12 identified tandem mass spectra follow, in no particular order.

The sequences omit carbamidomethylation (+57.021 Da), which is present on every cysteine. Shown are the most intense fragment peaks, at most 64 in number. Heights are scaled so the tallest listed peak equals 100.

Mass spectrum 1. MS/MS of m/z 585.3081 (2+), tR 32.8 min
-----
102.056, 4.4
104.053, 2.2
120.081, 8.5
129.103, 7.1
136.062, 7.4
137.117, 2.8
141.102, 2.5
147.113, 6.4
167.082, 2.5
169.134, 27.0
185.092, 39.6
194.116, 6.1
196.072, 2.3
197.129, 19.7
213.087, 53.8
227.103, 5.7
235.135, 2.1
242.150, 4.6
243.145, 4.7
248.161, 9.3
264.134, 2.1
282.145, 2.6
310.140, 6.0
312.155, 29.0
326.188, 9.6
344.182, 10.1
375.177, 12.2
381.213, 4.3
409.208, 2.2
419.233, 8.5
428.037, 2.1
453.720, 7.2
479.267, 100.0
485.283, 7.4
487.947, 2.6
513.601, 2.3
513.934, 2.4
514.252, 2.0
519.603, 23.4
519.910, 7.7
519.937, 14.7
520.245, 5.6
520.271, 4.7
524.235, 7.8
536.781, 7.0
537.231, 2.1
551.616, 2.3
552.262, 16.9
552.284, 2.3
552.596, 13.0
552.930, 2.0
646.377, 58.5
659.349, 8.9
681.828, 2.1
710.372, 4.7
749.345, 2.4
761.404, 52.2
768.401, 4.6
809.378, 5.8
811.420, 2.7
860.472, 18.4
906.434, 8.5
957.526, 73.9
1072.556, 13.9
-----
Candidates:
1. PDPVDPTTVTK	near certain, 99%
Peaks accounted for: 147.113: y1, 248.161: y2, 646.377: y6, 761.404: y7, 860.472: y8, 957.526: y9, 479.267: y9 2+, 1072.556: y10, 536.781: y10 2+, 213.087: b2, 310.140: b3, 409.208: b4, 524.235: b5, 129.103: y1-H2O, 185.092: a2, 282.145: a3, 381.213: a4, 169.134: internal PV-CO, 197.129: internal PV, 312.155: internal DPV

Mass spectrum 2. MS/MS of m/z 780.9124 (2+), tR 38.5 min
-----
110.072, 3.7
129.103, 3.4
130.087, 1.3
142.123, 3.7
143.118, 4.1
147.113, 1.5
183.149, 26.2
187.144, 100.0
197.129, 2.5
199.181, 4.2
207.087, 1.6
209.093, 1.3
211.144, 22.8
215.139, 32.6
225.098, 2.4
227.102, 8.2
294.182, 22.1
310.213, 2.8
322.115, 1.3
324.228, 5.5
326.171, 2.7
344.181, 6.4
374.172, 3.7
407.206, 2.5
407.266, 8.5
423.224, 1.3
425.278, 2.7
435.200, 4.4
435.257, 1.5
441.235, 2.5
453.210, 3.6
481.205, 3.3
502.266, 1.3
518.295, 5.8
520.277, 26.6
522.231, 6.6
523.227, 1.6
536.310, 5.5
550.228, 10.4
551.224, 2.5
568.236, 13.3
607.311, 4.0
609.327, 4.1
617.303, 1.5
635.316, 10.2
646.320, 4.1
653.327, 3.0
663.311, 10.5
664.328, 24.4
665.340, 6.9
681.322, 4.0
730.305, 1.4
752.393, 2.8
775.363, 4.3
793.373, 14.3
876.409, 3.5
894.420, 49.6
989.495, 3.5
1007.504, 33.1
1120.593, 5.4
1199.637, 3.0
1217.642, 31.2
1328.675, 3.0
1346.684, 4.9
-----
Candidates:
1. TIEPIITEGSPEFK	near certain, 99%
Peaks accounted for: 147.113: y1, 294.182: y2, 423.224: y3, 520.277: y4, 607.311: y5, 664.328: y6, 793.373: y7, 894.420: y8, 1007.504: y9, 1120.593: y10, 1217.642: y11, 609.327: y11 2+, 1346.684: y12, 215.139: b2, 344.181: b3, 441.235: b4, 129.103: y1-H2O, 130.087: y1-NH3, 502.266: y4-H2O, 646.320: y6-H2O, 775.363: y7-H2O, 876.409: y8-H2O, 989.495: y9-H2O, 1199.637: y11-H2O, 1328.675: y12-H2O, 197.129: b2-H2O, 326.171: b3-H2O, 536.310: b5-H2O, 187.144: a2, 183.149: internal PI-CO, 209.093: internal EP-H2O, 211.144: internal PI, 227.102: internal EP, 324.228: internal PII, 374.172: internal PEF, 425.278: internal PIIT

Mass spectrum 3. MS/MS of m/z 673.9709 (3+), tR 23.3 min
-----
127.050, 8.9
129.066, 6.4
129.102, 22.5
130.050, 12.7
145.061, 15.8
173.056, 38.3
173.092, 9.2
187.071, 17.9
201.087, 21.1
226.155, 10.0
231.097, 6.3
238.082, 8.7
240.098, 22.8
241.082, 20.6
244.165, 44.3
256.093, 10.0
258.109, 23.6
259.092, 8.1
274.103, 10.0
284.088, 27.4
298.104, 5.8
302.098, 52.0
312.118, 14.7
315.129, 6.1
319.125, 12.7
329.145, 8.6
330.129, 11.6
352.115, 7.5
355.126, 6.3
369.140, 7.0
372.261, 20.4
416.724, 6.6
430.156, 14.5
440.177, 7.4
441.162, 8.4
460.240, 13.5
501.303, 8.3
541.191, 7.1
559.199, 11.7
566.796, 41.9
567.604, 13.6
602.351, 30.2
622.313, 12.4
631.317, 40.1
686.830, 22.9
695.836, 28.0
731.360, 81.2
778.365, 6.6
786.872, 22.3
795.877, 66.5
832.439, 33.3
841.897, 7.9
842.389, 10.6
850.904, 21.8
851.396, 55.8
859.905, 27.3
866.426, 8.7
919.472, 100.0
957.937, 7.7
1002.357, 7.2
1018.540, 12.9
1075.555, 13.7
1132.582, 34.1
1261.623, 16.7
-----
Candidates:
1. DGEQEAEEGGVSTETEKPK	near certain, 99%
Peaks accounted for: 244.165: y2, 372.261: y3, 501.303: y4, 602.351: y5, 832.439: y7, 416.724: y7 2+, 919.472: y8, 460.240: y8 2+, 1018.540: y9, 1075.555: y10, 1132.582: y11, 566.796: y11 2+, 1261.623: y12, 631.317: y12 2+, 695.836: y13 2+, 731.360: y14 2+, 795.877: y15 2+, 859.905: y16 2+, 173.056: b2, 302.098: b3, 430.156: b4, 559.199: b5, 1002.357: b10, 129.102: y1-H2O, 226.155: y2-H2O, 622.313: y12-H2O 2+, 686.830: y13-H2O 2+, 786.872: y15-H2O 2+, 850.904: y16-H2O 2+, 851.396: y16-NH3 2+, 284.088: b3-H2O, 541.191: b5-H2O, 145.061: a2, 274.103: a3, 173.092: internal EA-CO, 187.071: internal GE, 201.087: internal EA, 231.097: internal TE, 240.098: internal EQ-H2O, 241.082: internal EE-H2O, 258.109: internal EQ, 259.092: internal EE, 312.118: internal EAE-H2O, 315.129: internal GEQ, 329.145: internal QEA, 330.129: internal EAE

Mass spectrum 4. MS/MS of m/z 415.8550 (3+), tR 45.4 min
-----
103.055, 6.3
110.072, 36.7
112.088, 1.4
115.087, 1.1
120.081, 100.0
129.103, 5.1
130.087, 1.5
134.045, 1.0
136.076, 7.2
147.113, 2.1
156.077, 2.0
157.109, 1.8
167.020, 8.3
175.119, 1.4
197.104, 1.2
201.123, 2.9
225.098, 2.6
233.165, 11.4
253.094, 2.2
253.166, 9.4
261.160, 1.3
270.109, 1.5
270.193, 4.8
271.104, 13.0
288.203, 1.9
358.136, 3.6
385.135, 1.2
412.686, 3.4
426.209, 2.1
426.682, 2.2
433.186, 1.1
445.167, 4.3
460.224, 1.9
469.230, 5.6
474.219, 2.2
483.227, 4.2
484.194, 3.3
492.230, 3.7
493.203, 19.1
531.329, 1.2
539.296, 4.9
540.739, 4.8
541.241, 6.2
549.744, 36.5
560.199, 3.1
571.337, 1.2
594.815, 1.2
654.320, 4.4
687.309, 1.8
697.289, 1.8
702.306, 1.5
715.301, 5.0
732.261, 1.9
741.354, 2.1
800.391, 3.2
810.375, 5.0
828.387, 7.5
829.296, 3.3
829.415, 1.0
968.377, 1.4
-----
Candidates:
1. FLRPGDDSSHD	near certain, 99%
Peaks accounted for: 134.045: y1, 271.104: y2, 358.136: y3, 445.167: y4, 560.199: y5, 829.296: y8, 493.203: y9 2+, 549.744: y10 2+, 261.160: b2, 571.337: b5, 253.094: y2-H2O, 968.377: y9-NH3, 484.194: y9-H2O 2+, 540.739: y10-H2O 2+, 233.165: a2, 197.104: internal SH-CO, 225.098: internal SH, 270.109: internal PGD, 270.193: internal LR, 385.135: internal PGDD, 426.209: internal RPGD, 110.072: H immonium, 112.088: R-NH3 immonium, 120.081: F immonium, 541.241: y10-H2O 2+ isotope

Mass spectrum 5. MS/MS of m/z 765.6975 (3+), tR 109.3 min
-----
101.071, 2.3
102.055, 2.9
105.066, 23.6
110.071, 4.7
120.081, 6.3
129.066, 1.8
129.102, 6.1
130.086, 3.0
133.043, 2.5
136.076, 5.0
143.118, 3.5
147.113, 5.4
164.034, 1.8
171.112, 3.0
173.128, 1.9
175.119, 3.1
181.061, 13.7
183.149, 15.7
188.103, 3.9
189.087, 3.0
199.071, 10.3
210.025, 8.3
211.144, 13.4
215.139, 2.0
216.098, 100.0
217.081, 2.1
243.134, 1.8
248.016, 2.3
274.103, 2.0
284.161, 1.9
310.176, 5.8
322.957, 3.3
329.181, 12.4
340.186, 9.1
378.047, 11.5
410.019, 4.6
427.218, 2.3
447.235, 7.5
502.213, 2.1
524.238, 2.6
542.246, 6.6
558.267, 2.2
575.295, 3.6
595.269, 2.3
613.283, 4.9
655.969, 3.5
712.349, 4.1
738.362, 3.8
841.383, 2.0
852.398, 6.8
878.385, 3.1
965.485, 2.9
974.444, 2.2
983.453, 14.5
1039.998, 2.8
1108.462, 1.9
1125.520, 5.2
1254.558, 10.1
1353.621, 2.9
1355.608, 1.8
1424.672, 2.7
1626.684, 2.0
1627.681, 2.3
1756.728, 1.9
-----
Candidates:
1. SQLPLESDAVECLNYQHYK via the M+1 peak	very likely, 90%
Peaks accounted for: 147.113: y1, 310.176: y2, 447.235: y3, 575.295: y4, 738.362: y5, 852.398: y6, 965.485: y7, 1125.520: y8, 1254.558: y9, 1353.621: y10, 1424.672: y11, 878.385: y14 2+, 983.453: y16 2+, 655.969: y16 3+, 1039.998: y17 2+, 216.098: b2, 329.181: b3, 129.102: y1-H2O, 130.086: y1-NH3, 558.267: y4-NH3, 974.444: y16-H2O 2+, 199.071: b2-NH3, 188.103: a2, 143.118: internal AV-CO, 171.112: internal AV, 183.149: internal LP-CO, 189.087: internal ES-CO, 211.144: internal LP, 215.139: internal LE-CO, 217.081: internal ES, 243.134: internal LE, 274.103: internal SDA, 340.186: internal PLE, 427.218: internal PLES, 542.246: internal PLESD, 613.283: internal PLESDA, 101.071: Q immonium, 102.055: E immonium, 110.071: H immonium, 133.043: C(cam) immonium, 136.076: Y immonium

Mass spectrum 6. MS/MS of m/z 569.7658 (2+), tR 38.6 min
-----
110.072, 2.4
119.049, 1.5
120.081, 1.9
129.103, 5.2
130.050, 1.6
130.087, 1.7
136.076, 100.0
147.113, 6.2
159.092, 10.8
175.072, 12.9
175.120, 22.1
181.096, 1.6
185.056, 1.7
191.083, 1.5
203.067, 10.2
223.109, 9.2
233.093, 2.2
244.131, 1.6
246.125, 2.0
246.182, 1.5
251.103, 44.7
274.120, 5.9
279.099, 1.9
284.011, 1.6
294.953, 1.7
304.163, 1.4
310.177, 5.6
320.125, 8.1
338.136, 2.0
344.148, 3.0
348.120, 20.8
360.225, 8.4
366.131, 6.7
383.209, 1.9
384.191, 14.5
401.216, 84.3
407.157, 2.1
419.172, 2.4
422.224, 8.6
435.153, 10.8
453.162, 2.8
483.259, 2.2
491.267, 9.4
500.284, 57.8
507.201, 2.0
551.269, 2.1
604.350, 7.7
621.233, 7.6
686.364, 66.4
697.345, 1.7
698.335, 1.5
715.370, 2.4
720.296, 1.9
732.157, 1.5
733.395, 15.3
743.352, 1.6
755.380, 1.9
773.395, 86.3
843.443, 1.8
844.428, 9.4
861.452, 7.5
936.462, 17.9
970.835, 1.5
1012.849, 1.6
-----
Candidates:
1. DSYSWVPER	near certain, 99%
Peaks accounted for: 175.120: y1, 304.163: y2, 401.216: y3, 500.284: y4, 686.364: y5, 773.395: y6, 936.462: y7, 203.067: b2, 366.131: b3, 453.162: b4, 383.209: y3-H2O, 384.191: y3-NH3, 483.259: y4-NH3, 755.380: y6-H2O, 185.056: b2-H2O, 348.120: b3-H2O, 435.153: b4-H2O, 621.233: b5-H2O, 720.296: b6-H2O, 175.072: a2, 338.136: a3, 223.109: internal SY-CO, 233.093: internal SY-H2O, 246.125: internal SW-CO, 251.103: internal SY, 274.120: internal SW, 136.076: Y immonium, 159.092: W immonium

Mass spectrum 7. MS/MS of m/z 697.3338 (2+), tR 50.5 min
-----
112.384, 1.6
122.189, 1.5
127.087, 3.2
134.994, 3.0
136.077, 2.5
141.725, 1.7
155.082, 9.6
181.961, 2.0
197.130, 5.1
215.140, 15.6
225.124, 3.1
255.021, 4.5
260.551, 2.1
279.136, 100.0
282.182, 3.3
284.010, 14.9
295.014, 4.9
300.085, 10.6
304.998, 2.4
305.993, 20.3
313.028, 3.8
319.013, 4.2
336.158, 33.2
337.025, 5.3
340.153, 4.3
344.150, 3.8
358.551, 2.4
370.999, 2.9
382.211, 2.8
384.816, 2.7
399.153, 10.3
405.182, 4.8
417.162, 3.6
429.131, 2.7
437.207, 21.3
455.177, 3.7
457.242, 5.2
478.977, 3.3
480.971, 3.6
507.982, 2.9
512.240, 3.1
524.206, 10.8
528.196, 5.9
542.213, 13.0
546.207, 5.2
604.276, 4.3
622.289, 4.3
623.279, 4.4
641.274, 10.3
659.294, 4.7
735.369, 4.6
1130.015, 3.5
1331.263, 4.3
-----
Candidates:
1. EIDDSVLGQTGPY	very likely, 90%
Peaks accounted for: 279.136: y2, 336.158: y3, 437.207: y4, 622.289: y6, 735.369: y7, 659.294: b6, 604.276: y6-H2O, 225.124: b2-H2O, 340.153: b3-H2O, 455.177: b4-H2O, 542.213: b5-H2O, 215.140: a2, 127.087: internal GP-CO, 155.082: internal GP, 344.150: internal IDD, 417.162: internal DDSV, 136.077: Y immonium

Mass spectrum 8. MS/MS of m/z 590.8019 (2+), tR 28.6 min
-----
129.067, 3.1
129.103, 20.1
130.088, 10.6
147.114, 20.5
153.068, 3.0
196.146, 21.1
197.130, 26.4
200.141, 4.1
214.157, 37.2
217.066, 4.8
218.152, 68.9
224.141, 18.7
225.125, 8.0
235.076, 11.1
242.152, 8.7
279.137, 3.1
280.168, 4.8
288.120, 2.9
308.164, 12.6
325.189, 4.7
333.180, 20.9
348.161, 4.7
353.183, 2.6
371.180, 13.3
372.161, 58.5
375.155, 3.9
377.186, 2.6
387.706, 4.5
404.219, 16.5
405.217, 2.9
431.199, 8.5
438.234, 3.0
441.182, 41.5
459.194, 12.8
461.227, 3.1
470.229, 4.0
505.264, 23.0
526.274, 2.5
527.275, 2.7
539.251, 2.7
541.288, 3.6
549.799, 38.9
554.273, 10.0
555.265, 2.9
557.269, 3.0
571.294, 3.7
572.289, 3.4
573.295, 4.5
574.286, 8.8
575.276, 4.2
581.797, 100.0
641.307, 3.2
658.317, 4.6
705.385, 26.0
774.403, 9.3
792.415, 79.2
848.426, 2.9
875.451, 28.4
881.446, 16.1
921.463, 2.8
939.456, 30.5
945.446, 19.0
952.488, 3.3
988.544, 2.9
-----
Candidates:
1. QLM[Oxidation]SLSTADAK	near certain, 99%
Peaks accounted for: 147.114: y1, 218.152: y2, 333.180: y3, 404.219: y4, 505.264: y5, 705.385: y7, 792.415: y8, 939.456: y9, 470.229: y9 2+, 242.152: b2, 848.426: b8, 129.103: y1-H2O, 130.088: y1-NH3, 200.141: y2-H2O, 574.286: y6-H2O, 575.276: y6-NH3, 774.403: y8-H2O, 387.706: y8-H2O 2+, 875.451: y9-CH4SO, 438.234: y9-CH4SO 2+, 461.227: y9-H2O 2+, 988.544: y10-CH4SO, 224.141: b2-H2O, 225.125: b2-NH3, 325.189: b3-CH4SO, 371.180: b3-H2O, 372.161: b3-NH3, 459.194: b4-NH3, 571.294: b5-H2O, 945.446: b9-H2O, 214.157: a2, 581.797: p-H2O 2+, 217.066: internal M[Oxidation]S-H2O, 235.076: internal M[Oxidation]S, 288.120: internal TAD, 348.161: internal LM[Oxidation]S, 375.155: internal STAD

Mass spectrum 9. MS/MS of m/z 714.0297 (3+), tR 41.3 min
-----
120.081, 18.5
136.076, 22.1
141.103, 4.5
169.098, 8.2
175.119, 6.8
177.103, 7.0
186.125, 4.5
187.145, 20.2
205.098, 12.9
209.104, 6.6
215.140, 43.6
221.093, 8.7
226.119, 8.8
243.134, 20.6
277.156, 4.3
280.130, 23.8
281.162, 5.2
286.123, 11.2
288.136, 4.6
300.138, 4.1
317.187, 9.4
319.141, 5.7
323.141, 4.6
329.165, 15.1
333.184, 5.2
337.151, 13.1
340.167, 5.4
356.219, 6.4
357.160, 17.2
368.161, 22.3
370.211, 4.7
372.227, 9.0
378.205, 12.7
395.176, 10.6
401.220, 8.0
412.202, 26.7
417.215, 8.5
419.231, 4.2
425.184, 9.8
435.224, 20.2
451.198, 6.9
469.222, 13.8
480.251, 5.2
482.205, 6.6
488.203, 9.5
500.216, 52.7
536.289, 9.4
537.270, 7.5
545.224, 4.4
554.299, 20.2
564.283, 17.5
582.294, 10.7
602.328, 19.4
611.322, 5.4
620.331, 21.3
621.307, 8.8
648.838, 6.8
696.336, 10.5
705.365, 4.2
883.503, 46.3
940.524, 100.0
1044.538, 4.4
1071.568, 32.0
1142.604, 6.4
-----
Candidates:
1. [Acetyl]-ANSLERMGPAMGPALGAGIER	very likely, 90%
Peaks accounted for: 175.119: y1, 602.328: y6, 883.503: y9, 940.524: y10, 1071.568: y11, 536.289: y11 2+, 1142.604: y12, 620.331: y13 2+, 648.838: y14 2+, 611.322: y13-H2O 2+, 696.336: b6-NH3, 226.119: internal GPA, 286.123: internal MGP, 300.138: internal PAM, 357.160: internal MGPA

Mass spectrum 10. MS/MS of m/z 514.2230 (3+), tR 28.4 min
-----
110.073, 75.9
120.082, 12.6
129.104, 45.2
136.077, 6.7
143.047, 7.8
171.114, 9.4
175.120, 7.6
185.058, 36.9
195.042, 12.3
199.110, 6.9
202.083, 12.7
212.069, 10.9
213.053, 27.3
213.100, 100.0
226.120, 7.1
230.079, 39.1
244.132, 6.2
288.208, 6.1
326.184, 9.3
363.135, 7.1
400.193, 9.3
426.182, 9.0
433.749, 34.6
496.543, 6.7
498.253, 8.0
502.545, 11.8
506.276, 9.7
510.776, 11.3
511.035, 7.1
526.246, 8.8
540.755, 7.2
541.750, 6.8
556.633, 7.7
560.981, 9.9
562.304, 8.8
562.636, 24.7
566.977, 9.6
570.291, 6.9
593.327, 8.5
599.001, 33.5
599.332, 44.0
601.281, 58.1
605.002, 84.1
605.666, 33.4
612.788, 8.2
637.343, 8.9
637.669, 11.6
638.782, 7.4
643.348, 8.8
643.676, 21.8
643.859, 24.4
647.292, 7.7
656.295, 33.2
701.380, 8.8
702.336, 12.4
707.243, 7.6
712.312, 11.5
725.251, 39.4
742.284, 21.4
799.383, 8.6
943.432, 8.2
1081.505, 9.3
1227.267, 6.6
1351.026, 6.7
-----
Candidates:
1. DNSGSHGSPTSGMLHG	near certain, 99%
Peaks accounted for: 213.100: y2, 326.184: y3, 601.281: y6, 702.336: y7, 799.383: y8, 400.193: y8 2+, 943.432: y10, 540.755: y11 2+, 656.295: y14 2+, 230.079: b2, 742.284: b8, 647.292: y14-H2O 2+, 212.069: b2-H2O, 213.053: b2-NH3, 725.251: b8-NH3, 363.135: b8-NH3 2+, 202.083: a2, 171.114: internal PT-CO, 199.110: internal PT, 110.073: H immonium

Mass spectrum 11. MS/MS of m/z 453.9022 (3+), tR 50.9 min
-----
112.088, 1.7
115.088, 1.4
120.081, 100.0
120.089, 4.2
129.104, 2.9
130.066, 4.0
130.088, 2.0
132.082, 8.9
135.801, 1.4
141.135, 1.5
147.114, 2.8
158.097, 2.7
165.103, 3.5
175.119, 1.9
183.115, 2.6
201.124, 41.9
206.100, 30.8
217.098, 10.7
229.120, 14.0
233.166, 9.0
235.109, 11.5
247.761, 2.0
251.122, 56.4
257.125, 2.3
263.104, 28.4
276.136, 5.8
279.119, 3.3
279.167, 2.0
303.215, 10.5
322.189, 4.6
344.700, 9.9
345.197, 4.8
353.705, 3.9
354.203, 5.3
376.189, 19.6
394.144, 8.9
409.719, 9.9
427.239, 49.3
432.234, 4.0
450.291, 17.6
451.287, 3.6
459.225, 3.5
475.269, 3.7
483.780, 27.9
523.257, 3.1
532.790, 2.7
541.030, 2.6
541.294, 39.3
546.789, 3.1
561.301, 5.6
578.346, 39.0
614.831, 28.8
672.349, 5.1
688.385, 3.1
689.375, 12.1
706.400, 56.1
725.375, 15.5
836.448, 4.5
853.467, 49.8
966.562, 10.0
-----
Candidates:
1. MFDLFQQFRK	near certain, 99%
Peaks accounted for: 147.114: y1, 303.215: y2, 450.291: y3, 578.346: y4, 706.400: y5, 353.705: y5 2+, 853.467: y6, 427.239: y6 2+, 966.562: y7, 483.780: y7 2+, 541.294: y8 2+, 614.831: y9 2+, 279.119: b2, 394.144: b3, 129.104: y1-H2O, 130.088: y1-NH3, 689.375: y5-NH3, 345.197: y5-NH3 2+, 836.448: y6-NH3, 475.269: y7-NH3 2+, 532.790: y8-NH3 2+, 251.122: a2, 201.124: internal DL-CO, 229.120: internal DL, 235.109: internal FD-CO, 257.125: internal QQ, 263.104: internal FD, 276.136: internal FQ, 376.189: internal FDL, 523.257: internal FDLF, 112.088: R-NH3 immonium, 120.081: F immonium

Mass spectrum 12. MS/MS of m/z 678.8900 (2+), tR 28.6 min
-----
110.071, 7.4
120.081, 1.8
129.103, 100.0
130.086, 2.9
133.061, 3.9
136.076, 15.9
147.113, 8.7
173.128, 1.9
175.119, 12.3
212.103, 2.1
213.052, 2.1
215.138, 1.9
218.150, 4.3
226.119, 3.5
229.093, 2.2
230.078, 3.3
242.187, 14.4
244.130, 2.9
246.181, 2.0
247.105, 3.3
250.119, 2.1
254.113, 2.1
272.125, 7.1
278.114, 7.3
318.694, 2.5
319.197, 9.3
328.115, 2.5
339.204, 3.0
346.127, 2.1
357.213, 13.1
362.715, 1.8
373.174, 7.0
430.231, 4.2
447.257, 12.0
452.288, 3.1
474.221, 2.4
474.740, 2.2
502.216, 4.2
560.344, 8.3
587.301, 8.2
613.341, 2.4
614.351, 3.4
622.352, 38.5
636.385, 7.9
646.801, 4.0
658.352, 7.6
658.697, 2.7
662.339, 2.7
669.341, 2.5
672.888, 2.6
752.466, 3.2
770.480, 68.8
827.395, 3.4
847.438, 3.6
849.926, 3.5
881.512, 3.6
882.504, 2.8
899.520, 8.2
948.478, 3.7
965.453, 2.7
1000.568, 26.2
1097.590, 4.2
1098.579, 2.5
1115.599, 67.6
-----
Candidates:
1. IKDTEPLIQTAK	near certain, 99%
Peaks accounted for: 147.113: y1, 218.150: y2, 319.197: y3, 447.257: y4, 560.344: y5, 770.480: y7, 899.520: y8, 1000.568: y9, 1115.599: y10, 622.352: y11 2+, 242.187: b2, 357.213: b3, 587.301: b5, 129.103: y1-H2O, 130.086: y1-NH3, 430.231: y4-NH3, 752.466: y7-H2O, 881.512: y8-H2O, 882.504: y8-NH3, 1097.590: y10-H2O, 1098.579: y10-NH3, 613.341: y11-H2O 2+, 339.204: b3-H2O, 244.130: internal KD, 328.115: internal DTE-H2O, 346.127: internal DTE, 452.288: internal PLIQ, 474.221: internal KDTE

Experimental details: The specimen is from Homo sapiens. The technique used to fragment the peptides was HCD.